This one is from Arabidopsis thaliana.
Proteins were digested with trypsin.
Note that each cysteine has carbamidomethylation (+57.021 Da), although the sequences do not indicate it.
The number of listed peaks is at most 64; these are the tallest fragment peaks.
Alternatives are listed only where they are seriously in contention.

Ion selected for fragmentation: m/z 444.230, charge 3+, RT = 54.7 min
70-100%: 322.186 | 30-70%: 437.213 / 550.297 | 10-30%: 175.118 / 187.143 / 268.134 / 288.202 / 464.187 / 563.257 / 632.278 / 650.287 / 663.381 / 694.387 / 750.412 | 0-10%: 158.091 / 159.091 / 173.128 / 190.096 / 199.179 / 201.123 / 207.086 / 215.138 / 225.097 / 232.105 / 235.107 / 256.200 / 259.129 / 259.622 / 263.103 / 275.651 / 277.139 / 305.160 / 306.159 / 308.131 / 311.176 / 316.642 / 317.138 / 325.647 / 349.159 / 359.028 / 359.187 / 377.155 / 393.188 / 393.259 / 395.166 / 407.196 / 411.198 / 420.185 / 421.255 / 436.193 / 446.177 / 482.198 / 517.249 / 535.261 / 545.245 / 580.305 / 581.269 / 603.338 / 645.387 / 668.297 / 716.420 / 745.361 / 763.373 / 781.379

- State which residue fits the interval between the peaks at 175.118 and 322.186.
  Here the gap is 147.068, a match for phenylalanine (F) with its residue mass of 147.068.

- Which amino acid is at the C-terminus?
  R (arginine).

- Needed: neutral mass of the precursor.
  Subtract 1.00728 from the m/z and multiply the result by 3: 1329.668 Da.

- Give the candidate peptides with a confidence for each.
  EQHSVSLLDFR
Posterior probability: 99%

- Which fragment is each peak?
  y1 = 175.118, y2 = 322.186, y3 = 437.213, y4 = 550.297, y4^2 = 275.651, y5 = 663.381, y6 = 750.412, b3 = 395.166, b4 = 482.198, b5 = 581.269, b6 = 668.297, b7 = 781.379, y1-NH3 = 158.091, y2-NH3 = 305.160, y3-NH3 = 420.185, b3-H2O = 377.155, b4-H2O = 464.187, b5-H2O = 563.257, b6-H2O = 650.287, b6-H2O^2 = 325.647, b7-H2O = 763.373, int(SL-CO) = 173.128, int(SL) = 201.123, int(HS-H2O) = 207.086, int(HS) = 225.097, int(DF-CO) = 235.107, int(DF) = 263.103, int(HSVS) = 411.198

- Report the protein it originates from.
  Transcriptional regulator of RNA polII, SAGA, subunit (A0MFB4), residues 337 to 347; it is shared, with other genes numbering 2.

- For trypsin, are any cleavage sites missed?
  Zero.

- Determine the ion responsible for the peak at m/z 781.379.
  For m/z 781.379, the assignment is b7: the first 7 residues (EQHSVSL), charge 1+.

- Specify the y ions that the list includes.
  y1, y2, y3, y4, y5 and y6.